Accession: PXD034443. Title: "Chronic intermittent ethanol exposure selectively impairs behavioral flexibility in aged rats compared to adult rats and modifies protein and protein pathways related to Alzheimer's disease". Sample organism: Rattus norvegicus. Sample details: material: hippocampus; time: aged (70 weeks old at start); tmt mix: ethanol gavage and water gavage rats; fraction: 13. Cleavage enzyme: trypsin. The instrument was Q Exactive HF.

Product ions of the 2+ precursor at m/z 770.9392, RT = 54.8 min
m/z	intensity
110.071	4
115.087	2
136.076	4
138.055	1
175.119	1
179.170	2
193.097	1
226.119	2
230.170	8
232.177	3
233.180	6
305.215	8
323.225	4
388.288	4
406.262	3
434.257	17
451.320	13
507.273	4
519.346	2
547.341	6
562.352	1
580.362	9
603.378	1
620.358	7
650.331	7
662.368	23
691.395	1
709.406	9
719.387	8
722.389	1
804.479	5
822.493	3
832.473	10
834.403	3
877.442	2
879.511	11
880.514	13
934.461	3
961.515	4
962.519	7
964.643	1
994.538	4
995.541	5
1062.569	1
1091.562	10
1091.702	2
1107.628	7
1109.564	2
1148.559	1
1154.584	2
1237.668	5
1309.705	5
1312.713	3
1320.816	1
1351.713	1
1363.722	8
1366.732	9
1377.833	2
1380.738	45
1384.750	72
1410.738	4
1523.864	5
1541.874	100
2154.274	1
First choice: [+304.2071]-EIDGLEEK[+304.2071]
Posterior probability: 0.99
Formula: C55[13C]14H115N11[15N]4O23; Calculated mass: 1539.8641 Da; Matched intensity: 28%; Source protein: Coiled-coil domain-containing protein 167 (Ccdc167, A0ABK0M027); Measured neutral mass: 1539.864 Da; Order not fixed by the main ion series: none
Ions assigned: 305.215 tag ion | 406.262 a1 | 434.257 b1 | 451.320 y1 | 519.346 a2 | 547.341 b2 | 562.352 y2-H2O | 580.362 y2 | 662.368 b3 | 691.395 y3-H2O | 709.406 y3 | 719.387 b4 | 804.479 y4-H2O | 822.493 y4 | 832.473 b5 | 879.511 y5 | 961.515 b6 | 994.538 y6 | 1107.628 y7